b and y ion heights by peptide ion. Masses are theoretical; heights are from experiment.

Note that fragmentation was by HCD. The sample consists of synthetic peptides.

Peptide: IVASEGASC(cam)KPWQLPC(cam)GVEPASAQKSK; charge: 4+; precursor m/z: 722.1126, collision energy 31
147.113  3 "y1"
213.160  83 "b2"
234.145  6 "y2"
284.197  19 "b3"
360.206  1 "y7 2+"
362.240  6 "y3"
371.229  5 "b4"
408.732  43 "y8 2+"
473.254  4 "y9 2+"
490.298  4 "y4"
500.271  4 "b5"
551.299  3 "y11 2+"
557.293  1 "b6"
561.336  6 "y5"
628.321  5 "y17 3+"
628.330  5 "b7"
631.314  6 "y12 2+"
648.367  15 "y6"
679.840  98 "y13 2+"
707.843  7 "b13 2+"
715.362  1 "b8"
719.405  9 "y7"
724.363  1 "y19 3+"
736.382  17 "y14 2+"
753.373  3 "y20 3+"
764.385  6 "b14 2+"
796.060  11 "y22 3+"
800.412  2 "y15 2+"
816.457  100 "y8"
839.074  1 "y23 3+"
868.084  8 "y24 3+"
875.393  1 "b9"
891.763  21 "y25 3+"
921.437  1 "b17 2+"
941.978  16 "y17 2+"
945.500  31 "y9"
1006.025  3 "y18 2+"
1044.568  4 "y10"
1086.040  3 "y19 2+"
1101.590  17 "y11"
1129.556  8 "y20 2+"
1165.075  1 "y21 2+"
1193.586  6 "y22 2+"
1261.620  11 "y12"
1262.602  5 "b24 2+"
1358.673  47 "y13"
1414.678  2 "b13"
1471.757  3 "y14"
1527.762  3 "b14"

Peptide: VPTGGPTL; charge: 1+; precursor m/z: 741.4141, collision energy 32
197.128  19 "b2"
233.150  8 "y2"
298.176  11 "b3"
330.202  60 "y3"
355.198  13 "b4"
387.224  14 "y4"
412.219  28 "b5"
444.245  14 "y5"
509.272  7 "b6"
545.293  12 "y6"
610.320  13 "b7"
642.346  100 "y7"

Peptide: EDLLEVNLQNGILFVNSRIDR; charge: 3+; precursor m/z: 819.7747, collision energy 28
175.119  11 "y1"
245.077  34 "b2"
358.161  43 "b3"
380.707  2 "y6 2+"
403.230  1 "y3"
430.241  2 "y7 2+"
471.245  11 "b4"
503.775  3 "y8 2+"
560.317  3 "y9 2+"
600.288  9 "b5"
616.859  1 "y10 2+"
645.370  6 "y11 2+"
646.363  1 "y5"
699.356  3 "b6"
702.391  14 "y12 2+"
760.406  1 "y6"
766.421  34 "y13 2+"
813.399  1 "b7"
822.963  26 "y14 2+"
879.984  100 "y15 2+"
926.483  1 "b8"
929.518  92 "y16 2+"
994.040  98 "y17 2+"
1050.582  33 "y18 2+"
1107.124  5 "y19 2+"
1164.637  1 "y20 2+"

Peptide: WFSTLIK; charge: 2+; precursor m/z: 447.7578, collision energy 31
147.113  33 "y1"
260.197  27 "y2"
334.155  4 "b2"
373.281  10 "y3"
474.329  13 "y4"
561.361  73 "y5"
708.429  100 "y6"